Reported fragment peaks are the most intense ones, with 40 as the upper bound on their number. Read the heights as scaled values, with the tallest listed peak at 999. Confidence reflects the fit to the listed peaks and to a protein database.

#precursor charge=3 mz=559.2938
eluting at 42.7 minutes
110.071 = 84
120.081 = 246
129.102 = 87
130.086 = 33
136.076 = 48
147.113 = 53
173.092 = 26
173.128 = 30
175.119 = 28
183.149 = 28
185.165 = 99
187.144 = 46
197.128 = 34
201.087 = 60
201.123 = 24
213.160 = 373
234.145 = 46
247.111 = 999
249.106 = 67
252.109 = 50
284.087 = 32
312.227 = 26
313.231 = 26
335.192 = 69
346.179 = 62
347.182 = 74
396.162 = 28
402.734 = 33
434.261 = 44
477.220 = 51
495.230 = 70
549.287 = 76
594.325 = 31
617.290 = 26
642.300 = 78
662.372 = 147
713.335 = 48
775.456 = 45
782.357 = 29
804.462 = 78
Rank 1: NHGSVFASTIIDVTSK (prob. 99%)
Formula: C73H118N20O25; Calculated monoisotopic mass: 1674.8577 Da; Error: +1.1 ppm; Intensity explained: 36%; Bond coverage: 12 of 15; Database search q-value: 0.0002; Order taken from the database: N1-H2, G3-S4, S8-T9
Fragment annotation: 147.113 (y1) | 234.145 (y2) | 335.192 (y3) | 434.261 (y4) | 549.287 (y5) | 662.372 (y6) | 775.456 (y7) | 252.109 (b2) | 396.162 (b4) | 495.230 (b5) | 642.300 (b6) | 713.335 (b7) | 129.102 (y1-H2O) | 130.086 (y1-NH3) | 477.220 (b5-H2O) | 782.357 (b8-H2O) | 110.071 (imm(H)) | 120.081 (imm(F))

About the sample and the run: The peptides come from proteins digested with trypsin. Acquired on Q Exactive HF-X.